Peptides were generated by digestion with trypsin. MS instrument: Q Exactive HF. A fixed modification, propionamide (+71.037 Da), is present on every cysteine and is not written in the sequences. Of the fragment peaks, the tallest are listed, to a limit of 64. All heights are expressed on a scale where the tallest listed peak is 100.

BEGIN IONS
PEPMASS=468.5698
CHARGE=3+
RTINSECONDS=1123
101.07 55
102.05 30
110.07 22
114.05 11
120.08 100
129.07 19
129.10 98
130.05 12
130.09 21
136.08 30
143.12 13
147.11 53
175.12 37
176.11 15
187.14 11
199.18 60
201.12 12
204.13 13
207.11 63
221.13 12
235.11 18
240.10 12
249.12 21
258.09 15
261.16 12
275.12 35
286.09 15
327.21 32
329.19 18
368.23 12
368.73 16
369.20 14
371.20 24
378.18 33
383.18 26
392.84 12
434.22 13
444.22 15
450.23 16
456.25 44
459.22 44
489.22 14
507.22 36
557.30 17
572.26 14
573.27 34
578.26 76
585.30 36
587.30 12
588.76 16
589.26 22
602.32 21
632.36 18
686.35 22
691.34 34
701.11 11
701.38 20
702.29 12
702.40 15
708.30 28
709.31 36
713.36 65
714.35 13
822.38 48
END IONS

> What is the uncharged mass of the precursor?
1402.688 Da, from (m/z − 1.00728) × 3.

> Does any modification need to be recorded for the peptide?
No modifications to list.

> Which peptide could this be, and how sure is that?
RVAEEQLAECGK
Conf.: 99%

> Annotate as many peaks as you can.
Imm-Q 101.07
Imm-E 102.05
b2-NH3++ 120.08
y1-H2O+ 129.10
y1-NH3+ 130.09
y1+ 147.11
y2+ 204.13
b3+ 327.21
y3+ 378.18
b4+ 456.25
y4-H2O+ 489.22
y4+ 507.22
a5+ 557.30
y5+ 578.26
b5+ 585.30
y6+ 691.34
b6+ 713.36

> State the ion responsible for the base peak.
m/z 120.08 = b2-NH3++; the first 2 residues (RV), charge 2+ after loss of ammonia.

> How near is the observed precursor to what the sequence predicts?
The theoretical value, m/z 468.5698, yields a relative error of +0.1 ppm.

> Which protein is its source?
Plasmalemma vesicle associated protein (PLVAP, Q3ZC85), residues 191 to 202.

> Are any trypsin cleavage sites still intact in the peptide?
It contains 1, located after R1.